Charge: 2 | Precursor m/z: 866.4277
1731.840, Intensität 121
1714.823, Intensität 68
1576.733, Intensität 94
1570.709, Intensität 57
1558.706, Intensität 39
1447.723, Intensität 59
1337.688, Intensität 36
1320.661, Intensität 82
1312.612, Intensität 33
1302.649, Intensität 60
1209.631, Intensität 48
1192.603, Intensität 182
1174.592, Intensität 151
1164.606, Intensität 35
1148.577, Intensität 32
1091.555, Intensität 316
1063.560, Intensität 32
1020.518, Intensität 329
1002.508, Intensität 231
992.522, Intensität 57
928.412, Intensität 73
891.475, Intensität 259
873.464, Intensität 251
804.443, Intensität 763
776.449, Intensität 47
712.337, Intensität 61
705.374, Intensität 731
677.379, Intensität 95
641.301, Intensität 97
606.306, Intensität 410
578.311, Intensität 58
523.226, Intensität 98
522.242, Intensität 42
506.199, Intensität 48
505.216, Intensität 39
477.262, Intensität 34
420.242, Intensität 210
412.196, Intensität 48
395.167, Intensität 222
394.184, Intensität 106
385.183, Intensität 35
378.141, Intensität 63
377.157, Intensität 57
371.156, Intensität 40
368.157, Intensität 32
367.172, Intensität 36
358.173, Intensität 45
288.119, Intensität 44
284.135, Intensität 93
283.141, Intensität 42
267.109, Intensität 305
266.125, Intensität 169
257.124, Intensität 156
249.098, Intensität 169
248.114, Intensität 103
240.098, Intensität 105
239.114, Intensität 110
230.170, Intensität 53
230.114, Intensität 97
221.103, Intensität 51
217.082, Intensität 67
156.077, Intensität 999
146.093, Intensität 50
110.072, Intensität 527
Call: [TMTpro]-DGEVVSEATQQQH 99%
Modifications: a TMTpro tag on the N-terminus; Elemental formula: C65[13C]7H115N19[15N]2O28; Theoretical neutral mass: 1730.8396 Da; Error: +0.7 ppm; Bonds covered: 12 of 12; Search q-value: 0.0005; From protein: Desmin (DES, P17661); Taxon: Homo sapiens; Peptide ends: one end was not made by the enzyme; Residues whose order the peaks leave open: none
Annotated peaks:
1731.840, Intensität 121 p
1714.823, Intensität 68 ?
1576.733, Intensität 94 ?
1570.709, Intensität 57 ?
1558.706, Intensität 39 ?
1447.723, Intensität 59 ?
1337.688, Intensität 36 ?
1320.661, Intensität 82 b(10)
1312.612, Intensität 33 y(12)
1302.649, Intensität 60 b(10)-18
1209.631, Intensität 48 ?
1192.603, Intensität 182 b(9)
1174.592, Intensität 151 b(9)-18
1164.606, Intensität 35 a(9)
1148.577, Intensität 32 ?
1091.555, Intensität 316 b(8)
1063.560, Intensität 32 a(8)
1020.518, Intensität 329 b(7)
1002.508, Intensität 231 b(7)-18
992.522, Intensität 57 a(7)
928.412, Intensität 73 y(8)
891.475, Intensität 259 b(6)
873.464, Intensität 251 b(6)-18
804.443, Intensität 763 b(5)
776.449, Intensität 47 a(5)
712.337, Intensität 61 y(6)
705.374, Intensität 731 b(4)
677.379, Intensität 95 a(4)
641.301, Intensität 97 y(5)
606.306, Intensität 410 b(3)
578.311, Intensität 58 a(3)
523.226, Intensität 98 y(4)-17
522.242, Intensität 42 y(4)-18
506.199, Intensität 48 ?
505.216, Intensität 39 ?
477.262, Intensität 34 b(2)
420.242, Intensität 210 b(1)
412.196, Intensität 48 y(3)
395.167, Intensität 222 y(3)-17
394.184, Intensität 106 y(3)-18
385.183, Intensität 35 int(QQQ)
378.141, Intensität 63 ?
377.157, Intensität 57 ?
371.156, Intensität 40 ?
368.157, Intensität 32 ?
367.172, Intensität 36 ?
358.173, Intensität 45 int(TQQ)
288.119, Intensität 44 int(SEA)
284.135, Intensität 93 y(2)
283.141, Intensität 42 ?
267.109, Intensität 305 y(2)-17
266.125, Intensität 169 y(2)-18
257.124, Intensität 156 int(QQ)
249.098, Intensität 169 ?
248.114, Intensität 103 ?
240.098, Intensität 105 ?
239.114, Intensität 110 ?
230.170, Intensität 53 ?
230.114, Intensität 97 int(TQ)
221.103, Intensität 51 ?
217.082, Intensität 67 int(SE)
156.077, Intensität 999 y(1)
146.093, Intensität 50 ?
110.072, Intensität 527 imm(H)

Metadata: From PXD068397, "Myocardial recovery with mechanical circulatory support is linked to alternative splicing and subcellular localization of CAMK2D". Derived from Homo sapiens. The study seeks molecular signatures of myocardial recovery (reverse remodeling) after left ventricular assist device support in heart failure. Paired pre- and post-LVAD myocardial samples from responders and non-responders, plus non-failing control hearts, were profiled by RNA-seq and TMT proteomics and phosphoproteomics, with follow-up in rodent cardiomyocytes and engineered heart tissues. Proteolytic enzyme: trypsin. Run on Q Exactive HF-X. Processing: isotope clusters collapsed and converted to charge 1; other peaks left as measured.